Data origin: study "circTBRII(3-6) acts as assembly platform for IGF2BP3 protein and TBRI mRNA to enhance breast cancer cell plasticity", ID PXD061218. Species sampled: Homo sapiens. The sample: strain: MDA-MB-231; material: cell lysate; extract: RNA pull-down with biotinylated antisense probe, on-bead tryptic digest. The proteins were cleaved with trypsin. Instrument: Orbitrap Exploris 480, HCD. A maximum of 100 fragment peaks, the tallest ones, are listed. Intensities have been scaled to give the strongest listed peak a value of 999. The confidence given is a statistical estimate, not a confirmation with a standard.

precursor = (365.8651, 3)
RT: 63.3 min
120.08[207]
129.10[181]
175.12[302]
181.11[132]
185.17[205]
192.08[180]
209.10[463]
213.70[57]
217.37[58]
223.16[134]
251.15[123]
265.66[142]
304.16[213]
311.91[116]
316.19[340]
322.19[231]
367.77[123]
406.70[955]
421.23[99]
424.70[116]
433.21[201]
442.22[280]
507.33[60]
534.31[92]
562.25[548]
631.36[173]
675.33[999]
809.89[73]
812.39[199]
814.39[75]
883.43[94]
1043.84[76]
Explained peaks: y1 175.12, int(AH-28) 181.11, a2 185.17, int(AH) 209.10, int(HL-28) 223.16, int(HL) 251.15, y2 304.16, int(LAH) 322.19, y6^2+ 406.70, y3 433.21, y7^2+ 442.22, y4 562.25, y5 675.33, y6 812.39, y7 883.43
Proposed sequence: VLAHLEEER
Probability: 0.99
Formula: C47H78N14O16 | Monoisotopic mass: 1094.5720 Da | Mass error: +1.3 ppm | Cleavages seen: 7 of 8 | Termini: one end was not made by the enzyme